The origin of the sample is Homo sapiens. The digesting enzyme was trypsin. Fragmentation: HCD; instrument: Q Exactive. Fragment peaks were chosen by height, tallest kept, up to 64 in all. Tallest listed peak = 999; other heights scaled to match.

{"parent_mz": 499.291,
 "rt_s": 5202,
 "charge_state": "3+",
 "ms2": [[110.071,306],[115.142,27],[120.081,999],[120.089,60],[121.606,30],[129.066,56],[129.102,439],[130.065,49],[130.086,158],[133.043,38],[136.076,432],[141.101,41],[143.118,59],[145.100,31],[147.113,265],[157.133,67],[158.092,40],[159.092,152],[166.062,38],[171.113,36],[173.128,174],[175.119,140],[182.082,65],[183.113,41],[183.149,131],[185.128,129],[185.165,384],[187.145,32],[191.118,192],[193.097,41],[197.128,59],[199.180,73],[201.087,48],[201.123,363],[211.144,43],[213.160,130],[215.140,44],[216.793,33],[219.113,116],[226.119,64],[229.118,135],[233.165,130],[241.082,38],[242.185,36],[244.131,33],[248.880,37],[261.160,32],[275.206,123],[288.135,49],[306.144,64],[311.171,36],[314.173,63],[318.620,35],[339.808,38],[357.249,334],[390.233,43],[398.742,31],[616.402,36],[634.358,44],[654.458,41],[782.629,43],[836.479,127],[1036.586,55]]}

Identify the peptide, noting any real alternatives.
1. GAIAFSLGYLLDKK (prob. 99%)

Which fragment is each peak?
immonium F: 120.081
b2: 129.066
y1-H2O: 129.102
y1-NH3: 130.086
immonium Y: 136.076
y1: 147.113
y2: 275.206
internal-AFS-H2O: 288.135
internal-AFS: 306.144
y3: 390.233
y5: 616.402
y7: 836.479
y9: 1036.586

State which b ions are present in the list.
b2.

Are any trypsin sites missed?
The sequence shows 1: after K13.

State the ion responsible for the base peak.
The peak at m/z 120.081 is the ion immonium F, which here means the immonium ion of phenylalanine.